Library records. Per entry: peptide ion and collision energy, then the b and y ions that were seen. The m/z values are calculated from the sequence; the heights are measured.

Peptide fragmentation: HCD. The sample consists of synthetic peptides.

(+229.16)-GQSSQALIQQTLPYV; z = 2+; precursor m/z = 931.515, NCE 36
281.150|30 <y2+>
287.192|3 <b1+>
378.202|50 <y3+>
415.250|5 <b2+>
491.286|3 <y4+>
502.282|6 <b3+>
589.314|7 <b4+>
717.373|26 <b5+>
788.410|71 <b6+>
901.494|100 <b7+>
1014.578|62 <b8+>
1142.637|25 <b9+>
1270.695|11 <b10+>
1371.743|10 <b11+>
1484.827|3 <b12+>

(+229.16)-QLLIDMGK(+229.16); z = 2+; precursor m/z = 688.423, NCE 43
358.229|100 <b1+>
376.276|19 <y1+>
433.297|24 <y2+>
471.313|63 <b2+>
564.338|44 <y3+>
584.397|42 <b3+>
679.365|23 <y4+>
697.481|9 <b4+>
792.449|15 <y5+>
812.508|23 <b5+>
905.533|9 <y6+>
943.548|2 <b6+>
1000.570|1 <b7+>
1018.617|6 <y7+>

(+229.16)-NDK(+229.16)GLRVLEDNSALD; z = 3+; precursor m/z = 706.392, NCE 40
134.045|7 <y1+>
247.129|34 <y2+>
344.213|7 <b1+>
408.753|6 <b3++>
459.240|34 <b2+>
493.805|6 <b5++>
571.856|8 <b6++>
621.390|4 <b7++>
677.932|4 <b8++>
742.453|19 <b9++>
799.967|100 <b10++>
856.988|66 <b11++>
900.504|65 <b12++>
936.023|13 <b13++>

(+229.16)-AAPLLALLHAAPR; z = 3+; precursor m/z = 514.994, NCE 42
175.119|12 <y1+>
272.172|15 <y2+>
276.156|41 <y5++>
301.207|13 <b1+>
332.698|4 <y6++>
343.209|17 <y3+>
372.244|68 <b2+>
414.246|62 <y4+>
469.297|9 <b3+>
551.305|59 <y5+>
582.381|100 <b4+>
664.389|26 <y6+>
695.465|43 <b5+>
766.502|49 <b6+>
777.473|12 <y7+>
848.510|13 <y8+>
879.586|12 <b7+>
961.594|5 <y9+>
992.671|3 <b8+>
1074.678|1 <y10+>

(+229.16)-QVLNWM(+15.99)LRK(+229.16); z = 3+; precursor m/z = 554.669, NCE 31
266.692|2 <y2++>
323.234|22 <y3++>
358.229|41 <b1+>
376.276|78 <y1+>
457.297|33 <b2+>
489.791|6 <y5++>
546.813|8 <y6++>
570.381|37 <b3+>
603.355|24 <y7++>
643.866|22 <b8++>
652.889|100 <y8++>
684.424|100 <b4+>
870.503|25 <b5+>
1017.539|8 <b6+>